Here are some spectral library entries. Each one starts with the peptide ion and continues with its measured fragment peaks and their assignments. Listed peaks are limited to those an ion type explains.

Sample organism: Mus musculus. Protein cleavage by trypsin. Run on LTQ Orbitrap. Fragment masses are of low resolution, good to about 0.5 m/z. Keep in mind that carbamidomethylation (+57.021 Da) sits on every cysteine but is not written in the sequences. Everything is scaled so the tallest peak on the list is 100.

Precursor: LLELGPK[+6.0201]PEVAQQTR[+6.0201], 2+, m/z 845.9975
583.6:5.7 (y10^2)
609.6:7.9 (y5)
612.0:19.1 (y11^2)
668.8:62.7 (y12^2)
708.6:16.7 (y6)
724.1:19.6 (y13-18^2)
733.3:14.7 (y13^2)
789.7:9.0 (y14^2)
836.9:19.4 (p-18^2)
934.5:100.0 (y8)
935.6:26.4 (y8 iso1)
1165.7:43.6 (y10)
1166.9:15.5 (y10 iso1)
1222.7:39.5 (y11)
1223.7:14.6 (y11 iso1)
Confidence: confident